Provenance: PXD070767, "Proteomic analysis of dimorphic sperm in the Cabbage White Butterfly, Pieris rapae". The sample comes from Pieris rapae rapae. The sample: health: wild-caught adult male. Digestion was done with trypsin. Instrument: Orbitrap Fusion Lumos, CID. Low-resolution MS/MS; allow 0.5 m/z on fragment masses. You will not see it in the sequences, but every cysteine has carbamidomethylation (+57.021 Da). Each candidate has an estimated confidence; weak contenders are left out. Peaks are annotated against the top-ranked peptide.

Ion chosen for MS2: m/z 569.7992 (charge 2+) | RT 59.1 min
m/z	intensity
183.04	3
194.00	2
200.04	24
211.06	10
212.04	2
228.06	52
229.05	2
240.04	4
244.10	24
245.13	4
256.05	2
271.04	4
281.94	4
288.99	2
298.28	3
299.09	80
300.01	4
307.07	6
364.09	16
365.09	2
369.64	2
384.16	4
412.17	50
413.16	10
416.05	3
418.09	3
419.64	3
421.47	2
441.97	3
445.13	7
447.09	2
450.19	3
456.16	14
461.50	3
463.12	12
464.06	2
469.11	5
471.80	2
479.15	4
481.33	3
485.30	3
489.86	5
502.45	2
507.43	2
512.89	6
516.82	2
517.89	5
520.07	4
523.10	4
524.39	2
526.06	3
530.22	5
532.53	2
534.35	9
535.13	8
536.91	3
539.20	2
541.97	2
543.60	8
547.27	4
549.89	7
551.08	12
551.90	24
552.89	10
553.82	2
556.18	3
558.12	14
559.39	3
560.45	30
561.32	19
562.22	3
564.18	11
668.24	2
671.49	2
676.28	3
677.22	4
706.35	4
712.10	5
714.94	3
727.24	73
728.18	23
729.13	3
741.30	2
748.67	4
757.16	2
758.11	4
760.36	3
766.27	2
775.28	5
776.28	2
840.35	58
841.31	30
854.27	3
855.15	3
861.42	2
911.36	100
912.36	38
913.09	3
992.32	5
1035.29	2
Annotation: y2 307.07, y3 364.09, y4 463.12, y5 564.18, y6 727.24, y7 840.35, y8 911.36, y8(2+) 456.16, b2 228.06, b3 299.09, b4 412.17, b6 676.28, b7 775.28, b9 992.32, y4-H2O 445.13, b2-NH3 211.06, b5-NH3 558.12, a2 200.04, a3 271.04, a4 384.16, y3 M+1 365.09, b4 M+1 413.16, y4 M+1 464.06, y6 M+1 728.18, b7 M+1 776.28, y7 M+1 841.31, y8 M+1 912.36
Top candidate: NLAIYTVGCK
Estimated probability: 99%
Could also be: none in contention
Mods: only the fixed ones | Calculated mass: 1137.5852 Da | Share of listed intensity explained: 65% | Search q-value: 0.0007 | Stretches of unproven order: N1-L2